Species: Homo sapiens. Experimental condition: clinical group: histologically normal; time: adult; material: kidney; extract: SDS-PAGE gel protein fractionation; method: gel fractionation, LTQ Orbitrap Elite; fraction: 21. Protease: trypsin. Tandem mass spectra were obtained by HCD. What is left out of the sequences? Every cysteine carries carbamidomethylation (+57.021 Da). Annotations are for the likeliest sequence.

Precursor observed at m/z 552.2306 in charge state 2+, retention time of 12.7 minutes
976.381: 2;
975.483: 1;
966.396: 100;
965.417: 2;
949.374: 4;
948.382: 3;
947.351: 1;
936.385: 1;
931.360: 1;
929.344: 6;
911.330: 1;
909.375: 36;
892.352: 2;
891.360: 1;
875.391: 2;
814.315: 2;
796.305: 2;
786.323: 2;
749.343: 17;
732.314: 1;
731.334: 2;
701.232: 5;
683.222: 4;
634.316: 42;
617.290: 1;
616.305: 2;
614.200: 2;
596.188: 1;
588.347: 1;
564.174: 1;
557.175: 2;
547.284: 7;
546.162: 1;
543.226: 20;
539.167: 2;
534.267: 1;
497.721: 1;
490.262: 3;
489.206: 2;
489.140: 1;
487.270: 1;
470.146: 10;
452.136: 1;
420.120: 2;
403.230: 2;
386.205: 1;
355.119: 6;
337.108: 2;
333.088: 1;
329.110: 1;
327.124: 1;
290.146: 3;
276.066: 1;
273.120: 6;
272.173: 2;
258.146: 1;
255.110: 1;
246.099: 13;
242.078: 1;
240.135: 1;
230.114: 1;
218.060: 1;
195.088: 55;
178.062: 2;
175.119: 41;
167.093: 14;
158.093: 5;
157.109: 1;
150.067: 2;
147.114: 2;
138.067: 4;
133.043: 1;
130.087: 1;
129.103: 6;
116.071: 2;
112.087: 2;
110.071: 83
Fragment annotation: y1+ +R at 175.119 | y2+ +D at 290.146 | y3+ +I at 403.230 | y4+ +S at 490.262 | y5+ +G at 547.284 | y6+ +S at 634.316 | y7+ +N(+0.98) at 749.343 | y8+ +C at 909.375 | y9+ +G at 966.396 | b2+ +HG at 195.088 | b3+ +C at 355.119 | b4+ +N(+0.98) at 470.146 | b5+ +S at 557.175 | b6+ +G at 614.200 | b7+ +S at 701.232 | b8+ +I at 814.315 | b9+ +D at 929.344 | y1-H2O+ at 157.109 | y1-NH3+ at 158.093 | y2-NH3+ at 273.120 | y3-NH3+ at 386.205 | y6-H2O+ at 616.305 | y6-NH3+ at 617.290 | y7-H2O+ at 731.334 | y7-NH3+ at 732.314 | y8-H2O+ at 891.360 | y8-NH3+ at 892.352 | y9-H2O+ at 948.382 | y9-NH3+ at 949.374 | b3-H2O+ at 337.108 | b4-H2O+ at 452.136 | b5-H2O+ at 539.167 | b6-H2O+ at 596.188 | b7-H2O+ at 683.222 | b8-H2O+ at 796.305 | b9-H2O+ at 911.330 | a2+ at 167.093 | a3+ at 327.124 | a8+ at 786.323 | parent-H2O++ at 543.226 | GC internal at 218.060 | GSI-H2O internal at 240.135 | GSI internal at 258.146 | CN(+0.98) internal at 276.066 | GCN(+0.98) internal at 333.088 | GCN(+0.98)S internal at 420.120 | imm(H) at 110.071 | imm(R-NH3) at 112.087 | imm(C(cam)) at 133.043
Leading candidate: HGCN(+0.98)SGSIDR, 0.99
Mods: deamidation on N4
Monoisotopic mass: 1102.4462 Da
Precursor mass error: +0.4 ppm
Share of listed intensity explained: 89%
From protein: Tubulointerstitial nephritis antigen (TINAG, Q9UJW2)
Protein positions: 282-291
Residues whose order the peaks leave open: none